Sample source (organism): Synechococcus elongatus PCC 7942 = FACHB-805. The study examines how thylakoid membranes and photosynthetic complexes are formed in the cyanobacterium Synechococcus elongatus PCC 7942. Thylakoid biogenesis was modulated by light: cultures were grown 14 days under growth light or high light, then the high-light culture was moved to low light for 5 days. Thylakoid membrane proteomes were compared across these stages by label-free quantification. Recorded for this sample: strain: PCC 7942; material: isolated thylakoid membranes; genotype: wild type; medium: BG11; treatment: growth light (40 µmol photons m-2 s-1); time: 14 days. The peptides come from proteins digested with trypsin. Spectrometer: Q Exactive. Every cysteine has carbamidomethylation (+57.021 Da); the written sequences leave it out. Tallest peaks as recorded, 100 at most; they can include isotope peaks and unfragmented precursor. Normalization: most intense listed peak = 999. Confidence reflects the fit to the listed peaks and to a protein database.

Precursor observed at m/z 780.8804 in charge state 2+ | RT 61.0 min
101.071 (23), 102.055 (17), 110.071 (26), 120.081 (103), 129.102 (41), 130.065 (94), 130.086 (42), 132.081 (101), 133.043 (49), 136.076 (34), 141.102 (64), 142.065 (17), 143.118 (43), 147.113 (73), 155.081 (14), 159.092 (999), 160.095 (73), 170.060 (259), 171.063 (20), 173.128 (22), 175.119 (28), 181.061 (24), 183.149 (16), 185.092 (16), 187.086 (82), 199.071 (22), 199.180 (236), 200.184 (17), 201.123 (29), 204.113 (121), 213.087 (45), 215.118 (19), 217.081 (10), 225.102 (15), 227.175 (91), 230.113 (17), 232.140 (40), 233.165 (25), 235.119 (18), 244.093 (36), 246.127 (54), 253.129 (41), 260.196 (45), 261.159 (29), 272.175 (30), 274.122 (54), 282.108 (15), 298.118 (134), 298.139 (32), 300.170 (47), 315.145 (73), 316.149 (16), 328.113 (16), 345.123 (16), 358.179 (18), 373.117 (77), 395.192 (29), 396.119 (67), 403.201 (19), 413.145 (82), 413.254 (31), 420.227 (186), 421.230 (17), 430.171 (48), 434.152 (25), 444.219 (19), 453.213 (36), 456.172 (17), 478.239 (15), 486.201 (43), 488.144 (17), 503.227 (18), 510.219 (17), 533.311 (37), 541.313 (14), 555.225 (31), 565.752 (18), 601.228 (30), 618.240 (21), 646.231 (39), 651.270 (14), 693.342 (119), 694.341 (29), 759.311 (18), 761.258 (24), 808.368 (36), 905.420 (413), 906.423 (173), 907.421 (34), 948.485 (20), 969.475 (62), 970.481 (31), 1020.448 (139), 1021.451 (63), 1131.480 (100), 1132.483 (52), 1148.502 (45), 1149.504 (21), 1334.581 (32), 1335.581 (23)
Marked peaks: 147.113 y_1 +K, 260.196 y_2 +L, 420.227 y_3 +C, 533.311 y_4 +L, 693.342 y_5 +C, 808.368 y_6 +D, 905.420 y_7 +P, 453.213 y_7 2+, 1020.448 y_8 +D, 1148.502 y_9 +Q, 1334.581 y_10 +W, 227.175 b_2 +LL, 413.254 b_3 +W, 541.313 b_4 +Q, 129.102 y_1-H2O, 130.086 y_1-NH3, 403.201 y_3-NH3, 1131.480 y_9-NH3, 565.752 y_9-H2O 2+, 199.180 a_2, 185.092 internal-DP-CO, 213.087 internal-DP, 244.093 internal-QD, 246.127 internal-CL-CO, 272.175 internal-LW-CO, 274.122 internal-CL, 300.170 internal-LW, 315.145 internal-WQ, 328.113 internal-DPD, 373.117 internal-PDC, 430.171 internal-WQD, 434.152 internal-CLC, 456.172 internal-QDPD, 486.201 internal-PDCL, 488.144 internal-DPDC, 646.231 internal-PDCLC, 759.311 internal-PDCLCL, 101.071 Q immonium, 133.043 C(cam) immonium, 159.092 W immonium, 160.095 W immonium 13C, 200.184 a_2 13C, 316.149 internal-WQ 13C, 421.230 y_3 13C, 694.341 y_5 13C, 906.423 y_7 13C, 907.421 y_7 13C2, 1021.451 y_8 13C, 1132.483 y_9-NH3 13C, 1149.504 y_9 13C, 1335.581 y_10 13C
Candidates, best first:
* LLWQDPDCLCLK	99%
Modified residues: only the fixed ones | Calculated monoisotopic mass: 1559.7476 Da | Mass error: -0.9 ppm | Cleavages seen: 10 of 11 | Source protein: Hfq-related domain-containing protein (Synpcc7942_1926, Q31LW3) | Location: 65-76 | Protein's organism: Synechococcus elongatus | Precursor neutral mass: 1559.746 Da | Order not shown by the fragments: none